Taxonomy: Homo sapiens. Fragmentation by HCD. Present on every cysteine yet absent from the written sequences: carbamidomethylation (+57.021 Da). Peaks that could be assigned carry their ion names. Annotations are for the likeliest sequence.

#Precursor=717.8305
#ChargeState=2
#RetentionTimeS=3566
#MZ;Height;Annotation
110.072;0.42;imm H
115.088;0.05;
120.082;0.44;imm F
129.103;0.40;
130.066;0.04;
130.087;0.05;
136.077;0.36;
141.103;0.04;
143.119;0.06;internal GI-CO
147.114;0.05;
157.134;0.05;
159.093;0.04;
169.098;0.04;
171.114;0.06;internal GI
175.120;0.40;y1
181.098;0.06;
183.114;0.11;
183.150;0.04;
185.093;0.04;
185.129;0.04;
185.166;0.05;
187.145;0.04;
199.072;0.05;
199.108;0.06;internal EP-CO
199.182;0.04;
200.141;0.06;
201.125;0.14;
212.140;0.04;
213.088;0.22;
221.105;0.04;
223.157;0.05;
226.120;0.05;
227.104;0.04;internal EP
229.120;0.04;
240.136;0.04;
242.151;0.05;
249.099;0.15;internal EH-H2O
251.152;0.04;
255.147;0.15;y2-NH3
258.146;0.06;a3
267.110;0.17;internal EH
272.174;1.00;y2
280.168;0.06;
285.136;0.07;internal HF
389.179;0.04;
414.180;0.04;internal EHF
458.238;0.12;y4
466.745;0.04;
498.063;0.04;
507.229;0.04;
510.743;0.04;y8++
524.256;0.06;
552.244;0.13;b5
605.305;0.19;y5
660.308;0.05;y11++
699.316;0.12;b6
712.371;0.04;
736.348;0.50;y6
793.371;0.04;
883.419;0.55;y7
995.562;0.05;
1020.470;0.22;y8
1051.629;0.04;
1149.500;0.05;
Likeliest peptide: DGIEHFMFGEPR
Match confidence: 0.99
Close rivals: none
Modified residues: none | Chemical formula: C64H91N17O19S | Calculated monoisotopic mass: 1433.6398 Da | Taxon: Homo sapiens | Precursor neutral mass: 1433.646 Da